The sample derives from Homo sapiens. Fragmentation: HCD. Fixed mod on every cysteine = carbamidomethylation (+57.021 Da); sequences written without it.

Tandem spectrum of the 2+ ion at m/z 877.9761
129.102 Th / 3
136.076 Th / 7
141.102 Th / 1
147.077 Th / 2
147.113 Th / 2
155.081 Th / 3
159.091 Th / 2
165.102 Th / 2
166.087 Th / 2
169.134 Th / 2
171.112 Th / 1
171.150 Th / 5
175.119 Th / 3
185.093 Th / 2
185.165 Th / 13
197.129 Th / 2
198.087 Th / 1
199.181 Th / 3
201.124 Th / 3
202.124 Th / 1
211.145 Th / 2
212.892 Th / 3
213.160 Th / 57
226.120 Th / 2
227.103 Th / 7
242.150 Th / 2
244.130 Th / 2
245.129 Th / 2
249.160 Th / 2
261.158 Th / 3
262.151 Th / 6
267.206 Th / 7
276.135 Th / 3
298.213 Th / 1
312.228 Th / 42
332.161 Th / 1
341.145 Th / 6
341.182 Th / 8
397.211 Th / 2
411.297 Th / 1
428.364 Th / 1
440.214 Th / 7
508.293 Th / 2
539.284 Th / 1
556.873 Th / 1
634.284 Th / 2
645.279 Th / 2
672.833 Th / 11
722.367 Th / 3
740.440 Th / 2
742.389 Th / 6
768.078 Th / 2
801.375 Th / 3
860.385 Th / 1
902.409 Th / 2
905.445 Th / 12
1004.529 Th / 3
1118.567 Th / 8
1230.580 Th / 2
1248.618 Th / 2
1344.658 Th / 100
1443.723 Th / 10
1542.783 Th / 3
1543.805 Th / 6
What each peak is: y11 at 1344.658; b2 at 213.160; b3 at 312.228; a2 at 185.165; y7 at 905.445; y11++ at 672.833; y12 at 1443.723; y9 at 1118.567; immonium Y at 136.076; int PE at 227.103; int VPEN at 440.214; y6 at 742.389; int PEN at 341.145; y1 at 175.119; y12++ at 722.367; y13 at 1542.783; y8 at 1004.529; int VP at 197.129; y4 at 508.293; int VP-CO at 169.134; y10-NH3 at 1230.580; b4 at 411.297
Leading candidate: VLVVPENVYSFGYLR
Estimated confidence: very high
Chemical formula: C84H127N19O22
Calculated mass: 1753.9403 Da
Mass error: -1.5 ppm
Explained intensity: 75%
Residues whose order the peaks leave open: V1-L2, P5-E6, S10-F11, G12-L14